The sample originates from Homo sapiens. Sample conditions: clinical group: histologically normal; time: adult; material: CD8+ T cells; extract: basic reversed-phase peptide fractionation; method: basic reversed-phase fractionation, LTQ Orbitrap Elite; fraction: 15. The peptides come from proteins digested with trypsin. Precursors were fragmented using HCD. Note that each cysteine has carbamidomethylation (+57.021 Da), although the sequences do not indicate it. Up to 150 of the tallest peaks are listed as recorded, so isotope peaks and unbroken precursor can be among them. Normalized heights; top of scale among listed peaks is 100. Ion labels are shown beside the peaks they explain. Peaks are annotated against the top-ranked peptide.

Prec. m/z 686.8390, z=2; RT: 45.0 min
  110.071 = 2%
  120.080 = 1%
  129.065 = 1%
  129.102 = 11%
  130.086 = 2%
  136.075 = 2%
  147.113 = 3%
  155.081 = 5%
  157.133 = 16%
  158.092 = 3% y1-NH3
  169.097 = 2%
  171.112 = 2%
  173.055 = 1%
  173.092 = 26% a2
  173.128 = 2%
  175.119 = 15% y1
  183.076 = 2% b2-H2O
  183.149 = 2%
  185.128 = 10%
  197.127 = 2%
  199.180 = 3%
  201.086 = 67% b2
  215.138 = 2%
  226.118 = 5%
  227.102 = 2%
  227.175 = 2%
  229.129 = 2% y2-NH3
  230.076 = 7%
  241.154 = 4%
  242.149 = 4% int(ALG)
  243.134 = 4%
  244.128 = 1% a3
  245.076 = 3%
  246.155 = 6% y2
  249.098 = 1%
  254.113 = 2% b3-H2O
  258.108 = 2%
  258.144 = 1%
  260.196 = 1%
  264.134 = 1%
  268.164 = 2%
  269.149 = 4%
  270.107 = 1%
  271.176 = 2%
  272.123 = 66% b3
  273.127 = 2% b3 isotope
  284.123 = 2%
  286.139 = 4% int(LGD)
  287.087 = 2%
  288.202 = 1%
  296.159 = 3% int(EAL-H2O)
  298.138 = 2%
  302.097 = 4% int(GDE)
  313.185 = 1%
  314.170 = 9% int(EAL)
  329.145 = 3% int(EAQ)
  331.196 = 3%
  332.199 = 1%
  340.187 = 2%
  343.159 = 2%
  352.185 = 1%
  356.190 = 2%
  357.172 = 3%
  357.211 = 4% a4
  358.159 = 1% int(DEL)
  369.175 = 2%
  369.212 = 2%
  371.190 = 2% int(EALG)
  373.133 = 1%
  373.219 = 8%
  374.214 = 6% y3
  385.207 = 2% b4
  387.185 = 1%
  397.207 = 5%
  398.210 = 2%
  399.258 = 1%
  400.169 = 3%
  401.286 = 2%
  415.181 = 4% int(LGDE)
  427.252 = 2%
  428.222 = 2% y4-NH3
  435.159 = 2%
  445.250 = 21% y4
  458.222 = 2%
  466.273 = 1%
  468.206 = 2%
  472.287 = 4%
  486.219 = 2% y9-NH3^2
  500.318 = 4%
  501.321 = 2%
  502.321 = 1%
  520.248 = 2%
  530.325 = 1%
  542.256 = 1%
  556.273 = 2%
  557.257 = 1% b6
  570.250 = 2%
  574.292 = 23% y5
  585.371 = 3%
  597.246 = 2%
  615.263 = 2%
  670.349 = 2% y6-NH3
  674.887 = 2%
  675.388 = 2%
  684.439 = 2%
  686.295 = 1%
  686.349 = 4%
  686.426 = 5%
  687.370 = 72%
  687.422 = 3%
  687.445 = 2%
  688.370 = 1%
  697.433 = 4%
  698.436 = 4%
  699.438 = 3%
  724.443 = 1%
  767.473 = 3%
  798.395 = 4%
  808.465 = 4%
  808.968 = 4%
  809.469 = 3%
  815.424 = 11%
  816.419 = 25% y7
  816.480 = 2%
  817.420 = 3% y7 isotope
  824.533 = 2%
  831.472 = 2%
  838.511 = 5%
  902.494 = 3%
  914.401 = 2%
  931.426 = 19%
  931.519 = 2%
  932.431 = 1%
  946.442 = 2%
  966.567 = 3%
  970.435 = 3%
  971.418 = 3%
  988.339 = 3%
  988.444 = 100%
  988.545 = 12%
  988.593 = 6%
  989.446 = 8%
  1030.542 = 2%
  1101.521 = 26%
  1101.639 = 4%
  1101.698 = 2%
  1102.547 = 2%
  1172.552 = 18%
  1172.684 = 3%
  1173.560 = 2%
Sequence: AEALGDELEAQAR 99%
Mods: none | Calculated mass: 1371.6630 Da | Backbone bonds with an ion: 9 of 12 | Protein's organism: Homo sapiens